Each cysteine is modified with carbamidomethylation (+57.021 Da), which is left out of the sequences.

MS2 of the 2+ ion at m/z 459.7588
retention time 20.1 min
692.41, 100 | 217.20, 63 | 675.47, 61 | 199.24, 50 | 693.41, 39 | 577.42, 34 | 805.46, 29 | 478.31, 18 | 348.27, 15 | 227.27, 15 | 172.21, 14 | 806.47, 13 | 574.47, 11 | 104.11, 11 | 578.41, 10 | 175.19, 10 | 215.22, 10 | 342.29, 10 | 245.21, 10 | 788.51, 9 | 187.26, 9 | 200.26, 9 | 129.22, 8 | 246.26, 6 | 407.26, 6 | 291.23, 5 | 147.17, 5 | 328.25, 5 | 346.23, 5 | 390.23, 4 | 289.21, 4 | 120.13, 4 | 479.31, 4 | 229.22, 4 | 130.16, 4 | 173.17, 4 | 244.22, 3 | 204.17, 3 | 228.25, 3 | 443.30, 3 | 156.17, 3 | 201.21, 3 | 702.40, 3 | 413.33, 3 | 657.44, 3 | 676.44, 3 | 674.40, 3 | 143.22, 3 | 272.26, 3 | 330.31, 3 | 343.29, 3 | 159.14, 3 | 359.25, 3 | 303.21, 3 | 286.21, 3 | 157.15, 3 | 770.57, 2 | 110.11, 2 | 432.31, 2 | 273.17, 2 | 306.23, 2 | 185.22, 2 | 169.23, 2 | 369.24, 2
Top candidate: ILDVATMR (99%)
Mods: none | Chemical formula: C39H71N11O12S | Monoisotopic mass: 917.5004 Da | Mass error: +2.8 ppm | Share of listed intensity explained: 53% | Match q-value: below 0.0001 | Species: Nitrosopumilus maritimus
Fragment annotation: 104.11 immonium M; 175.19 y1; 199.24 a2; 227.27 b2; 306.23 y2; 342.29 b3; 390.23 y3-NH3; 407.26 y3; 413.33 a4; 478.31 y4; 479.31 y4 13C; 577.42 y5; 578.41 y5 13C; 674.40 y6-H2O; 692.41 y6; 693.41 y6 13C; 788.51 y7-NH3; 805.46 y7; 806.47 y7 13C

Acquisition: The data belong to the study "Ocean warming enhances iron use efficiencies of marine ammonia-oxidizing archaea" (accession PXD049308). Organism of origin: Nitrosopumilus maritimus SCM1. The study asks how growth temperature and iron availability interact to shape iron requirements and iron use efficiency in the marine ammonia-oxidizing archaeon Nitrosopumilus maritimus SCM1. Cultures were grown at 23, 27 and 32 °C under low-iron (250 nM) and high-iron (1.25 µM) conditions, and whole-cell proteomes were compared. Experimental condition: strain: SCM1; material: whole cells; medium: trace metal clean medium with 1 mM ammonia. The sample was digested using trypsin. Spectra were acquired on Orbitrap Fusion. Expect fragment mass errors of up to 0.5 m/z.